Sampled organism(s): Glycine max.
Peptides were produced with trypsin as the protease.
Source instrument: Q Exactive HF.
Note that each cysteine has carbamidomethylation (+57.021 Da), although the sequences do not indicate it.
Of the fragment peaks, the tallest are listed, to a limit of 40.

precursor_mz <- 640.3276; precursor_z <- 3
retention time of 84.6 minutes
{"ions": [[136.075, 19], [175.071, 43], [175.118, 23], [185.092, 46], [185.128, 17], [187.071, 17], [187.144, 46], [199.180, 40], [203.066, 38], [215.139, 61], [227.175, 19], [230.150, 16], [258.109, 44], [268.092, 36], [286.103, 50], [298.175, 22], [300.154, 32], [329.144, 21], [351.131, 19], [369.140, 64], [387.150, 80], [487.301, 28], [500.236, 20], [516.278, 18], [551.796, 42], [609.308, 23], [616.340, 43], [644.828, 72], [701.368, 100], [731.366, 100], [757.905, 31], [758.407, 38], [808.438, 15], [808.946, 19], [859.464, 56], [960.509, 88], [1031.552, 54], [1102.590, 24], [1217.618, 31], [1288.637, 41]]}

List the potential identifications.
DSTTIIADAATKDELQAR - confident, 99%

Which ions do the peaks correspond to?
175.118 -> y1, 487.301 -> y4, 616.340 -> y5, 731.366 -> y6, 859.464 -> y7, 960.509 -> y8, 1031.552 -> y9, 516.278 -> y9 2+, 1102.590 -> y10, 551.796 -> y10 2+, 1217.618 -> y11, 609.308 -> y11 2+, 1288.637 -> y12, 644.828 -> y12 2+, 701.368 -> y13 2+, 757.905 -> y14 2+, 808.438 -> y15 2+, 203.066 -> b2, 286.103 -> b3-H2O, 387.150 -> b4-H2O, 500.236 -> b5-H2O, 175.071 -> a2, 185.128 -> internal IA, 187.071 -> internal AD, 187.144 -> internal TI-CO, 199.180 -> internal II-CO, 215.139 -> internal TI, 227.175 -> internal II, 230.150 -> internal TK, 258.109 -> internal ADA, 300.154 -> internal IAD, 329.144 -> internal ADAA, 758.407 -> y14 2+ M+1, 808.946 -> y15 2+ M+1

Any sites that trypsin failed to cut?
1, C-terminal to K12.

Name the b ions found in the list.
b2.